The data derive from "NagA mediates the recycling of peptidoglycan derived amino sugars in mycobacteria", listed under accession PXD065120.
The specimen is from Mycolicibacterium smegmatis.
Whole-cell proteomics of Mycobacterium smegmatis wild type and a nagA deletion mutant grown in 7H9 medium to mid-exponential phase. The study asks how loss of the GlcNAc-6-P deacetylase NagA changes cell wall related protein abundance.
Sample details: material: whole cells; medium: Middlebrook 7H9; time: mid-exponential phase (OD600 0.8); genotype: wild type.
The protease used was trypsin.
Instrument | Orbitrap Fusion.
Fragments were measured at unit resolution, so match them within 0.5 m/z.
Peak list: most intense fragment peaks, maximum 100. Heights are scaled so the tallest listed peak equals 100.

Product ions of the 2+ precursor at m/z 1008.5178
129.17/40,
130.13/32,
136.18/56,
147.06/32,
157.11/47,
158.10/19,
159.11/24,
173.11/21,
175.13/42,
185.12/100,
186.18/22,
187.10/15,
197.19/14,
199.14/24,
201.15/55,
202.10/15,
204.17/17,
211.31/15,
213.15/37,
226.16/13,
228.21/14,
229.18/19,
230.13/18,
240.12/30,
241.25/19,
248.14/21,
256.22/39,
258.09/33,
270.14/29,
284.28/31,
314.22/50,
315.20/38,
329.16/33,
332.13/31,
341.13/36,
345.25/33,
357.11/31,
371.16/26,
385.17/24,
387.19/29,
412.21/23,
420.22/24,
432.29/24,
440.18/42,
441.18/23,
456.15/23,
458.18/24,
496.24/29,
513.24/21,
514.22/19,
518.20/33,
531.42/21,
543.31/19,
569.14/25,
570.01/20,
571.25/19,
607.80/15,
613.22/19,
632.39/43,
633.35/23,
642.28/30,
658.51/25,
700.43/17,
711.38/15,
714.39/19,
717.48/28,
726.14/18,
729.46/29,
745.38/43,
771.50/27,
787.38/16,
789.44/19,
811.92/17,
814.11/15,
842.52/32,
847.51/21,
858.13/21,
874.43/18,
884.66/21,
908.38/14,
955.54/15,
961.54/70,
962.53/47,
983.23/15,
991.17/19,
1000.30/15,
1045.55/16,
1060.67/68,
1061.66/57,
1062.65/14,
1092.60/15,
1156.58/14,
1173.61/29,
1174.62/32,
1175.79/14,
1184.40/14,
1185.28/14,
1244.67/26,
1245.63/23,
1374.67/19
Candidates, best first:
- ALAEQEEAIVSELNSVQGK via the M+1 peak (prob. 0.90)
Formula: C85H143N23O33; Calculated mass: 2014.0219 Da
Marked peaks:
m/z 129.17: y1-H2O
m/z 147.06: y1
m/z 157.11: a2
m/z 185.12: b2
m/z 204.17: y2
m/z 228.21: a3
m/z 256.22: b3
m/z 314.22: y3-H2O
m/z 332.13: y3
m/z 385.17: b4
m/z 496.24: b5-NH3
m/z 513.24: b5
m/z 518.20: y5
m/z 632.39: y6
m/z 633.35: y6 isotope
m/z 642.28: b6
m/z 745.38: y7
m/z 771.50: b7
m/z 842.52: b8
m/z 874.43: y8
m/z 955.54: b9
m/z 961.54: y9
m/z 962.53: y9 isotope
m/z 1060.67: y10
m/z 1061.66: y10 isotope
m/z 1173.61: y11
m/z 1244.67: y12
m/z 1245.63: y12 isotope